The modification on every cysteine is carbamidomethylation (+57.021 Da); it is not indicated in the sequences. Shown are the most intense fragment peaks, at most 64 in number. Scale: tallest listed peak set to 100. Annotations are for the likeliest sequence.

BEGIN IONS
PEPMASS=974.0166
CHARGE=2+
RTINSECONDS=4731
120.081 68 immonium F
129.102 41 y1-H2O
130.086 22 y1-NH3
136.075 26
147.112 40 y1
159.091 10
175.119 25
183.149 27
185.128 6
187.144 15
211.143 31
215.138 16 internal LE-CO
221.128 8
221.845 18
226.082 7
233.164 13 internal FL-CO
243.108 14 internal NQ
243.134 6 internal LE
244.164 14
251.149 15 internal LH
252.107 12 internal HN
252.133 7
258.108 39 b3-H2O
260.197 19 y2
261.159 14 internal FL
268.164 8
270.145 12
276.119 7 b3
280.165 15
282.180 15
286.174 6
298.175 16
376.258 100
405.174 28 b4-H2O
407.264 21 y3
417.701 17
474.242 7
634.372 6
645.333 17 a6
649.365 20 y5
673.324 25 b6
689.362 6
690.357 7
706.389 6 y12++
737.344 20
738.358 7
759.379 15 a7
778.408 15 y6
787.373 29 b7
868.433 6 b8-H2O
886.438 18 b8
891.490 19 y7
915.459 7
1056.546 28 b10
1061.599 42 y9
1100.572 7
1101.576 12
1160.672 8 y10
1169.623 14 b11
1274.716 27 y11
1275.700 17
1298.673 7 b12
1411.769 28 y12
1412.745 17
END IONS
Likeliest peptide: SSTFLHNVGLLENQFIK
Match probability: 99%
Taxon: Mus musculus | Measured neutral mass: 1946.019 Da

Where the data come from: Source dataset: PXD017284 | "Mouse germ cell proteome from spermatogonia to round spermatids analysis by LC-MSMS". Biological source: Mus musculus. Sample conditions: material: male germ cells; fraction: fraction 5. enzyme=trypsin. The spectra come from Q Exactive HF, and fragmentation was by HCD.